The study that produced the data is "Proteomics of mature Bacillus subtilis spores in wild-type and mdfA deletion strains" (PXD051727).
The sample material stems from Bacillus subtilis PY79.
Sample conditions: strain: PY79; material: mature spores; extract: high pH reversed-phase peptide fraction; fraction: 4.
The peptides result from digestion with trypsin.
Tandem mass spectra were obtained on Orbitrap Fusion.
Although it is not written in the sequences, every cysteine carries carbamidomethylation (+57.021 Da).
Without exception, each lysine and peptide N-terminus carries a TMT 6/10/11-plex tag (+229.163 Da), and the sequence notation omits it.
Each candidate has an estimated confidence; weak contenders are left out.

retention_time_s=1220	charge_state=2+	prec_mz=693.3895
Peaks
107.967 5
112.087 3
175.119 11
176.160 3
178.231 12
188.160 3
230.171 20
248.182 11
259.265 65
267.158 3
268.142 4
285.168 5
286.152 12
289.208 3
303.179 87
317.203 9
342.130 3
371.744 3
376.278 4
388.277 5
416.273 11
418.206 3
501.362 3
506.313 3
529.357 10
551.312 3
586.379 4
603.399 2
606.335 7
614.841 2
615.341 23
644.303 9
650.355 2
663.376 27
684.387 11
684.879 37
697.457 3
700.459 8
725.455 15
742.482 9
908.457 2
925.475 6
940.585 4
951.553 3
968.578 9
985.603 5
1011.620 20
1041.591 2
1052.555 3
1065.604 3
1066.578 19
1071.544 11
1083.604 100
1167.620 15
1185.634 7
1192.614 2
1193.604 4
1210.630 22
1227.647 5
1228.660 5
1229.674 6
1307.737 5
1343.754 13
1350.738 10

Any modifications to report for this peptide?
Negative.

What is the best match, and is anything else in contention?
SVIGRPEDQR
Certainty: confident, 99%
Other candidates: none in contention

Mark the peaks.
1083.60 b8
303.18 y2
684.88 parent-NH3²⁺
230.17 tag ion
1066.58 b8-NH3
725.46 b5-NH3
286.15 y2-NH3
175.12 y1
416.27 b2
684.39 parent-H2O²⁺
529.36 b3
644.30 y5
317.20 b1
742.48 b5
968.58 b7
606.34 b9²⁺
388.28 a2
285.17 y2-H2O
586.38 b4
940.59 a7
418.21 y3
289.21 a1
951.55 b7-NH3
1052.56 y9-NH3
112.09 immonium R-NH3
371.74 b5²⁺
501.36 a3
342.13 int(PED)

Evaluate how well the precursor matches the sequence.
The error is +1.4 ppm relative to the theoretical m/z of 693.3886.

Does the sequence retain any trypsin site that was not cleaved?
Zero.